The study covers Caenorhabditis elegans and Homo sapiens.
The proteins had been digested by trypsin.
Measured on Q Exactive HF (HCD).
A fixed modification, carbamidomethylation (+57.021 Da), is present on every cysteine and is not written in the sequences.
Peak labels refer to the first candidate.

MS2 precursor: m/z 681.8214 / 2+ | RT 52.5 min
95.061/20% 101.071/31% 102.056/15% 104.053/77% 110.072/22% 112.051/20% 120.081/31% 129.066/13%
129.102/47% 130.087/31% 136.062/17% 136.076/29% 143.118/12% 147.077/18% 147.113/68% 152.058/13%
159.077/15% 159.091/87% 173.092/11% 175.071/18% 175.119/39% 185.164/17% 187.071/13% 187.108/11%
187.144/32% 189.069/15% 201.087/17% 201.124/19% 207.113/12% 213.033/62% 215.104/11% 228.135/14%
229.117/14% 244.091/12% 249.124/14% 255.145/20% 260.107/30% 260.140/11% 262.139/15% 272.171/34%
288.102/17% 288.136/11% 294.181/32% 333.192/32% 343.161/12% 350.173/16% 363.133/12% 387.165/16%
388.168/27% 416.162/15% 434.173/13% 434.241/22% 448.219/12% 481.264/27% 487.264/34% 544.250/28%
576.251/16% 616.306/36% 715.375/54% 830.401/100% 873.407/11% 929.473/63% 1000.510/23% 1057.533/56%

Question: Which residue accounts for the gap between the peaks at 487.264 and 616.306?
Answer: Taking the difference yields 129.042, in agreement with glutamate (E), residue mass 129.043.

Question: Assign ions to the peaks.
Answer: 175.119 (y1), 272.171 (y2), 487.264 (y4), 616.306 (y5), 715.375 (y6), 830.401 (y7), 929.473 (y8), 1000.510 (y9), 1057.533 (y10), 175.071 (b2), 363.133 (b4), 434.173 (b5), 255.145 (y2-NH3), 288.102 (b3-H2O), 416.162 (b5-H2O), 147.077 (a2), 228.135 (GAV internal), 260.107 (MGA internal), 343.161 (GAVD internal), 101.071 (Imm-Q), 102.056 (Imm-E), 104.053 (Imm-M)

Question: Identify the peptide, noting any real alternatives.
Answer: SSMGAVDVESQPR
Match confidence: almost certain, 99%
Other possibilities: n/a

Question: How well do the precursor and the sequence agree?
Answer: The m/z calculates to 681.8195, so the error is +2.7 ppm.

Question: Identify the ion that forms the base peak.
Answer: At m/z 830.401: y7, corresponding to the last 7 residues (DVESQPR), charge 1+.

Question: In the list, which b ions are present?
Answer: b2, b4 and b5.